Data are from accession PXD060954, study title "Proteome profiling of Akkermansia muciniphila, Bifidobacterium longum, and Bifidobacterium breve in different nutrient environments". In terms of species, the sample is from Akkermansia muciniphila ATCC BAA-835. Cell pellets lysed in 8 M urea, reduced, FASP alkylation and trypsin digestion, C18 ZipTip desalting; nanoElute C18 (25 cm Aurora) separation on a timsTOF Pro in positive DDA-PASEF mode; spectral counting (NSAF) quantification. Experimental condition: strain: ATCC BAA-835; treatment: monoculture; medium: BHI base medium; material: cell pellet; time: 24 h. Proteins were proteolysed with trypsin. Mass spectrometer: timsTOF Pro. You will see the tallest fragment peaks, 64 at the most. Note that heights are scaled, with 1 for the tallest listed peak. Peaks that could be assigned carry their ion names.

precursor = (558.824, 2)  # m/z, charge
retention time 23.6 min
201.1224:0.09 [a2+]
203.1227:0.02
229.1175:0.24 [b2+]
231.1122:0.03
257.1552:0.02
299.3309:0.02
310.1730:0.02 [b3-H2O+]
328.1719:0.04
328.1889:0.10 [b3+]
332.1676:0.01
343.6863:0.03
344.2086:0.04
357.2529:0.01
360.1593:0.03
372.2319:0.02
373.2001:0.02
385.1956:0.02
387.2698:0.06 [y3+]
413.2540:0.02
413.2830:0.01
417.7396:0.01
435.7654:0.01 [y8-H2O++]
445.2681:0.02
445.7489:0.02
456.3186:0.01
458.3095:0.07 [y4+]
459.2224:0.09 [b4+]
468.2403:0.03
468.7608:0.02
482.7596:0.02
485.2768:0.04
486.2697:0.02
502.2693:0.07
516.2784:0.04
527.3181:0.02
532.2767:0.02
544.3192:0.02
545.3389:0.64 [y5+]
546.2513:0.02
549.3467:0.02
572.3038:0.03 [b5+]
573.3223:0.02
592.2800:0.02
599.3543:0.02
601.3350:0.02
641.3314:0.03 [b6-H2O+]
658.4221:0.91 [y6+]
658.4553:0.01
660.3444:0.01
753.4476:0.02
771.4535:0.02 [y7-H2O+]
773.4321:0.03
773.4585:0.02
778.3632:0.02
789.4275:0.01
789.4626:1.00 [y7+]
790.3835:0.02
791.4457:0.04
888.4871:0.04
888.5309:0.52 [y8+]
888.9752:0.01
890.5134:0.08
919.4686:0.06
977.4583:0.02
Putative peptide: DIVMLSALVR
Estimated confidence: near certain, 99%
Modified residues: none; Elemental formula: C49H89N13O14S; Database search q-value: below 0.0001; Source protein: Alpha-2-macroglobulin domain protein (Amuc_1565, B2ULJ9); Position in protein: 1394-1403; Organism: Akkermansia muciniphila; Measured neutral mass: 1115.633 Da; Stretches of unproven order: D1-I2, L8-R10